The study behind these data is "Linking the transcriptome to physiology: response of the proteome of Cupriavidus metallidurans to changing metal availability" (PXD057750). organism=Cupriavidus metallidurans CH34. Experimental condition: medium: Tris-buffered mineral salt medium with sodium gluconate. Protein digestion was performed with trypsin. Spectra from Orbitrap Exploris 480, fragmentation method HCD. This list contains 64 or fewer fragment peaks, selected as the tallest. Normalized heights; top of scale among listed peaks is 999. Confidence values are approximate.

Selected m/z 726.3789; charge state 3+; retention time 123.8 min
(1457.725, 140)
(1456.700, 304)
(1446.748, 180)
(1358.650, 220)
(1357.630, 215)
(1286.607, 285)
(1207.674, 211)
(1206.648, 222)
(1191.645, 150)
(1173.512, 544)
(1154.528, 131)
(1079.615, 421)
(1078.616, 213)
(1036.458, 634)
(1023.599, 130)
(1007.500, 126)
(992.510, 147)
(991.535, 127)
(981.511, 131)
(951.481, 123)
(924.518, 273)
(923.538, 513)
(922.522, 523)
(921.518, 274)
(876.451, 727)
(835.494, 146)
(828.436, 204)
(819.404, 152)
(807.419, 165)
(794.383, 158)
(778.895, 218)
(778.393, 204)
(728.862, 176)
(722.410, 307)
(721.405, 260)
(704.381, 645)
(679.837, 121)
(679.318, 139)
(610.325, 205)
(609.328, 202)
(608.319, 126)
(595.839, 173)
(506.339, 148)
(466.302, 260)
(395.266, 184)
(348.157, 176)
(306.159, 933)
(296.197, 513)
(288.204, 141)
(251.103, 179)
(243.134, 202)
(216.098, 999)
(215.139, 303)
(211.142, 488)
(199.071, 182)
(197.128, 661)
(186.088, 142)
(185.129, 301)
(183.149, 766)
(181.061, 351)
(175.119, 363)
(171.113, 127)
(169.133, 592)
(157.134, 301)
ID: SQPLPVVVALHGC[Carbamidomethyl]N[Deamidated]GLIDMR
Certainty: very strong, 99%
Not ruled out: -
Precursor mass error: +0.7 ppm | Share of listed intensity explained: 41% | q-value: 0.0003 | Protein match: Dienelactone hydrolase or related enzyme (Rmet_0047, Q1LSE3) | Species: Cupriavidus metallidurans | Measured neutral mass: 2176.115 Da
Fragment assignments: 175.119 [y(1)]; 306.159 [y(2)]; 704.381 [y(6)]; 819.404 [y(7)]; 1036.458 [y(9)]; 1173.512 [y(10)]; 1286.607 [y(11)]; 1357.630 [y(12)]; 679.318 [y(12)++]; 1456.700 [y(13)]; 728.862 [y(13)++]; 778.393 [y(14)++]; 876.451 [y(16)++]; 981.511 [y(18)++]; 216.098 [b(2)]; 199.071 [b(2)-NH3]; 296.197 [internal-PVV]; 395.266 [internal-PVVV]; 466.302 [internal-PVVVA]; 778.895 [y(14)++ M+1]